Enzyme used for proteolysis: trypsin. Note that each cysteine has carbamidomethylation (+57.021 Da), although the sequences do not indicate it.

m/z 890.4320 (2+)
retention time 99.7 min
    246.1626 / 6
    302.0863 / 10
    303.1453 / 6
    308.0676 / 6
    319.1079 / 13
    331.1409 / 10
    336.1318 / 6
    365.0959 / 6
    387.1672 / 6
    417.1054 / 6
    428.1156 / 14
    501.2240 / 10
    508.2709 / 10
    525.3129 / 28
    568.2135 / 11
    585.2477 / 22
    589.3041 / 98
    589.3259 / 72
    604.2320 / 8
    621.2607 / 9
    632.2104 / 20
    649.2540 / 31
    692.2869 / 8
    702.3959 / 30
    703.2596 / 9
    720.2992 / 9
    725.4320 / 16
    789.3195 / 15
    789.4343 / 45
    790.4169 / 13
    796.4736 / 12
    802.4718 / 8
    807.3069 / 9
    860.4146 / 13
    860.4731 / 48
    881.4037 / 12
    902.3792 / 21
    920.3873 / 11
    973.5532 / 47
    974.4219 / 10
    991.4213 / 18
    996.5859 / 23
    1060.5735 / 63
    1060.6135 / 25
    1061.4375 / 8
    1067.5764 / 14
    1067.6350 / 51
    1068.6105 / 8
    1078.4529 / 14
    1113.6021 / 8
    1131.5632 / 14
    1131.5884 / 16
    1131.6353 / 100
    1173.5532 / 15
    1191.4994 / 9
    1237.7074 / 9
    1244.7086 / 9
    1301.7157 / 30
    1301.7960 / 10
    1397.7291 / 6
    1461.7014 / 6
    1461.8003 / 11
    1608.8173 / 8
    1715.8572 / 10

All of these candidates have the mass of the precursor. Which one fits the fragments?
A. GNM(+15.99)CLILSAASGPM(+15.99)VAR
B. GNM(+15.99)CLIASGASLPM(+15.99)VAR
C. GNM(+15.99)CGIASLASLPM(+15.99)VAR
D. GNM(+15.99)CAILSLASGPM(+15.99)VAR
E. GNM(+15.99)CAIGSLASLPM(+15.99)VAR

GNM(+15.99)CGIASLASLPM(+15.99)VAR, option C. A count of matched b and y ions gives 4 for A, 10 for B, 16 for C, 4 for D and 13 for E.

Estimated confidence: 0.99
Peak labels: y5 (589.3041), y6 +L (702.3959), y7 +S (789.4343), y8 +A (860.4731), y9 +L (973.5532), y10 +S (1060.5735), y11 +A (1131.6353), y12 +I (1244.7086), y13 +G (1301.7157), y15 +M(+15.99)C (1608.8173), b3 +GNM(+15.99) (319.1079), b6 +CGI (649.2540), b8 +AS (807.3069), b9 +L (920.3873), b10 +A (991.4213), b11 +S (1078.4529), y5-CH4SO (525.3129), y7-CH4SO (725.4320), y8-CH4SO (796.4736), y10-CH4SO (996.5859), y11-H2O (1113.6021), b3-NH3 (302.0863), b6-CH4SO (585.2477), b6-NH3 (632.2104), b7-NH3 (703.2596), b9-H2O (902.3792), b10-NH3 (974.4219), b11-NH3 (1061.4375), b12-H2O (1173.5532), CGI internal (331.1409), M(+15.99)CG internal (365.0959)